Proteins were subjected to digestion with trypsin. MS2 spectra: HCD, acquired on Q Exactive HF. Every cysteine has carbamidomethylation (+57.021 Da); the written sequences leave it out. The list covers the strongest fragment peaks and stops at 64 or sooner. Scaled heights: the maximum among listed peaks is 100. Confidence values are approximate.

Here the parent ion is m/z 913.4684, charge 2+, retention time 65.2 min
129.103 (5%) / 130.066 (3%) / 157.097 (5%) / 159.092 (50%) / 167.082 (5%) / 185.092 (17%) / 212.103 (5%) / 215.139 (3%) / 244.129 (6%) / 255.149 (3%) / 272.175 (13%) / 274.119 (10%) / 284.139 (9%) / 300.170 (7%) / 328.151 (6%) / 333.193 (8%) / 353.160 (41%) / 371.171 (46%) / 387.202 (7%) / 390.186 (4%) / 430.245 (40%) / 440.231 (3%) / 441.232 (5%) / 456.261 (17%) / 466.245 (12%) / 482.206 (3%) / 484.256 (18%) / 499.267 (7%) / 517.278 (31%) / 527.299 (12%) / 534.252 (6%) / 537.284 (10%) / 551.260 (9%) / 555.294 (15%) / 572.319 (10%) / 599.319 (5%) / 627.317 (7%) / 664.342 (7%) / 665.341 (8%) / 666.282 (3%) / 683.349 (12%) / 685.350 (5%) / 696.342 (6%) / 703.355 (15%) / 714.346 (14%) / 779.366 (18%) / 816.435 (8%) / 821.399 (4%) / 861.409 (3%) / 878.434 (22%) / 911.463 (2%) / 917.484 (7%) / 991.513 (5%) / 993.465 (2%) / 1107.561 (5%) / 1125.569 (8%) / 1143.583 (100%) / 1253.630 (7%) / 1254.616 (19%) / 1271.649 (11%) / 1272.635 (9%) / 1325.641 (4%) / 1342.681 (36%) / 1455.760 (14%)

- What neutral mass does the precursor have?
  Computed: 1824.922 Da. Method: (m/z − 1.00728) × 2.

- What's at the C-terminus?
  K, lysine.

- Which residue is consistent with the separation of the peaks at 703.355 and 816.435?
  The step is 113.080; leucine or isoleucine (L/I) has residue mass 113.084 and matches it.

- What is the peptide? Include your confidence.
  PSWLAQPETLWSPWK, probability 0.99

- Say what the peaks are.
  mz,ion
129.103,y1-H2O
157.097,a2
159.092,imm(W)
167.082,b2-H2O
185.092,b2
215.139,internal-TL
272.175,internal-WL-CO
274.119,internal-SW
284.139,internal-PW
300.170,internal-WL
328.151,internal-PET
333.193,y2
353.160,b3-H2O
371.171,b3
387.202,internal-SWL
430.245,y3
441.232,internal-PETL
456.261,a4
466.245,b4-H2O
484.256,b4
499.267,y4-H2O
517.278,y4
527.299,a5
537.284,b5-H2O
555.294,b5
627.317,y10-H2O 2+
665.341,b6-H2O
683.349,b6
685.350,y5-H2O
703.355,y5
714.346,internal-PETLWS
816.435,y6
917.484,y7
993.465,b9-NH3
1125.569,y9-H2O
1143.583,y9
1253.630,y10-H2O
1254.616,y10-NH3
1271.649,y10
1325.641,y11-NH3
1342.681,y11
1455.760,y12

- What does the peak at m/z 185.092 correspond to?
  Ion b2 is the peak at m/z 185.092: the first 2 residues (PS), charge 1+.

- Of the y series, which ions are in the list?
  y2, y3, y4, y5, y6, y7, y9, y10, y11 and y12.